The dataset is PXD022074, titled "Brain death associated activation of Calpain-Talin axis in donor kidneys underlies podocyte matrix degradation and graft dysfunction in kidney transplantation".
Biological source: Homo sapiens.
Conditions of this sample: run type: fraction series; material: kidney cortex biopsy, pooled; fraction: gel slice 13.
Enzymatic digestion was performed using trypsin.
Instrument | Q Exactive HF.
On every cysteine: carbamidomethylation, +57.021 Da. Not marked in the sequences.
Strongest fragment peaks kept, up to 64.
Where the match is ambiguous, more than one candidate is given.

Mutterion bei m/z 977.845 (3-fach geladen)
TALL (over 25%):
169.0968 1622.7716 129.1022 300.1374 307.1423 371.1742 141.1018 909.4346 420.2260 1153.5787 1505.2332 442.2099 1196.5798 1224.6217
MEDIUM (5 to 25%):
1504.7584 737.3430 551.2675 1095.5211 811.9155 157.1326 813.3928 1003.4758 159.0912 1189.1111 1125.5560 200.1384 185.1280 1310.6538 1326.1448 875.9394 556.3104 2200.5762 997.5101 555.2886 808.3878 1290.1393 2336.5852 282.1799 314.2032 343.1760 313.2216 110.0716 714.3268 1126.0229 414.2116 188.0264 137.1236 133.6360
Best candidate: IAPAMAAGNTVIAKPSELTSVTAWMLCK, 99%
PTMs: only the fixed ones
Chemical formula: C129H215N33O38S3
Protein: 2-aminomuconic semialdehyde dehydrogenase (ALDH8A1, Q9H2A2)
Observed mass: 2930.513 Da
Annotated peaks: 307.1423: y2, 420.2260: y3, 551.2675: y4, 737.3430: y5, 808.3878: y6, 909.4346: y7, 1095.5211: y9, 1196.5798: y10, 1622.7716: y14, 811.9155: y14++, 875.9394: y15++, 1153.5787: y21++, 1189.1111: y22++, 1224.6217: y23++, 1290.1393: y24++, 185.1280: b2, 282.1799: b3, 555.2886: b6, 997.5101: b11, 129.1022: y1-H2O, 157.1326: a2, 141.1018: internal AP-CO, 169.0968: internal AP, 200.1384: internal AK, 300.1374: internal PAM, 313.2216: internal IAK, 314.2032: internal TVI, 371.1742: internal APAM, 442.2099: internal PAMAA, 159.0912: imm W